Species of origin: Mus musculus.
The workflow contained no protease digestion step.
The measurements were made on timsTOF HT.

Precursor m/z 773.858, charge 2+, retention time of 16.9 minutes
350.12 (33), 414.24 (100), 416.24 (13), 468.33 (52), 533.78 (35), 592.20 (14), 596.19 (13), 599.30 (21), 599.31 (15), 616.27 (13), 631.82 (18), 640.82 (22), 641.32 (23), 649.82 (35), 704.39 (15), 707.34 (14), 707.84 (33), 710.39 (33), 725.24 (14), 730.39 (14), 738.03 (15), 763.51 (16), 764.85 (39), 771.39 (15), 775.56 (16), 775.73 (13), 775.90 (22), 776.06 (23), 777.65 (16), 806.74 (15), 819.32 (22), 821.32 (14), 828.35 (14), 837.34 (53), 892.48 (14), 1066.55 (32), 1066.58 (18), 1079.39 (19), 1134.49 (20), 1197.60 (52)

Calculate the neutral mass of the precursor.
1545.701 Da, found by subtracting 1.00728 from the m/z and multiplying the difference by 2.

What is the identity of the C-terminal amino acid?
D (aspartate).

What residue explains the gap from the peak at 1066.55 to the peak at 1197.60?
The match is methionine (M): gap 131.05, residue mass 131.04.

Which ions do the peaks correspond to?
y3 = 350.12; b4 = 468.33; b9 2+ = 533.78; y5 = 596.19; b10 2+ = 599.30; b11-H2O 2+ = 640.82; b11-NH3 2+ = 641.32; b11 2+ = 649.82; b12 2+ = 707.34; y6 = 725.24; precursor-H2O 2+ = 764.85; b9 = 1066.55; y9 = 1079.39; b10 = 1197.60

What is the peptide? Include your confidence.
VVIRPQEEDMTDD 99%

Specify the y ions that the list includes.
y3, y5, y6 and y9.

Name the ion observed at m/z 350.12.
Identity of m/z 350.12: y3 - the last 3 residues (TDD), charge 1+.

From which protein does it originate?
Glycine N-acyltransferase-like protein Keg1 (Keg1, Q9DCY0), residues 55 to 67.